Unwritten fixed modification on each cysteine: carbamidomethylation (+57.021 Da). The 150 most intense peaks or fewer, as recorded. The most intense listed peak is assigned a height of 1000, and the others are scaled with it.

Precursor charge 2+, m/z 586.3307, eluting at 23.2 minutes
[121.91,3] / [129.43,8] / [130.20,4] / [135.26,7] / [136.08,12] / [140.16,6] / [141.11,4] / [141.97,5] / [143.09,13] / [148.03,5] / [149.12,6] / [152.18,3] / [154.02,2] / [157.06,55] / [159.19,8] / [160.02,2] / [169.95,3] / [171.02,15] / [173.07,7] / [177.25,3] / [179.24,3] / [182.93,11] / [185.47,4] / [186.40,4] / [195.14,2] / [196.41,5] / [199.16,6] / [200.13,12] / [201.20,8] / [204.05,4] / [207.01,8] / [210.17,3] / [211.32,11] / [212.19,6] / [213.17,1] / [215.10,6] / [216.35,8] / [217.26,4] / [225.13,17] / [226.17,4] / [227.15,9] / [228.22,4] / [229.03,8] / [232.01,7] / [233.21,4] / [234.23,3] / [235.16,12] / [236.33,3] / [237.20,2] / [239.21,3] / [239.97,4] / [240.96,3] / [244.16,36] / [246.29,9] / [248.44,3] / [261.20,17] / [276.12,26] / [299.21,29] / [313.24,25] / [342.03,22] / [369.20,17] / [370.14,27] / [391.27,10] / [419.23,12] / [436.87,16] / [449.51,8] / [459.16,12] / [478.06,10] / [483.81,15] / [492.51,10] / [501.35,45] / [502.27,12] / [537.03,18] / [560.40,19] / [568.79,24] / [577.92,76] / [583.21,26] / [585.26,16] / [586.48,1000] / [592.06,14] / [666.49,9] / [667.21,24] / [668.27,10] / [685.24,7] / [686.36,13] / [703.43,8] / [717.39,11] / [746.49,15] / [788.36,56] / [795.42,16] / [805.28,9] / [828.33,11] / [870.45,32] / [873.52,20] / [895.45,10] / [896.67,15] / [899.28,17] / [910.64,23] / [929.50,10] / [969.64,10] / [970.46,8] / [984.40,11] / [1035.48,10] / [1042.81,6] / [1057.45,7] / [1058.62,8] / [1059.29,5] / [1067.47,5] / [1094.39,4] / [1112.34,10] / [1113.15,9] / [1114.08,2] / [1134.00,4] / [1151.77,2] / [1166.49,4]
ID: AVQAVSDAVRR
Estimated probability: 95%
Competing matches: none found
Modified residues: none | Formula: C48H86N18O16 | Precursor mass error: -0.1 ppm | Matched intensity: 11% | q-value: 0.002 | Protein's organism: Mycolicibacterium smegmatis | Order not shown by the fragments: A1-V2, S6-D7, A8-R11
What each peak is: 501.35 is y4, 703.43 is y6 +SD, 873.52 is y8 +AV, 171.02 is b2 +AV, 299.21 is b3 +Q, 370.14 is b4 +A, 157.06 is y1-H2O, 313.24 is y2-H2O, 686.36 is y6-NH3, 143.09 is a2, 502.27 is y4 isotope

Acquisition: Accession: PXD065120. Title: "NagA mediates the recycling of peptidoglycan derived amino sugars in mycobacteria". The sample comes from Mycolicibacterium smegmatis. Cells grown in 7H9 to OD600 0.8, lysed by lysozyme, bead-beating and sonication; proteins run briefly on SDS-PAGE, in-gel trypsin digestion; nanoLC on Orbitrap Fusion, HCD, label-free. Digestion protease: trypsin. For these measurements the instrument was Orbitrap Fusion. Fragment masses are of low resolution, good to about 0.5 m/z.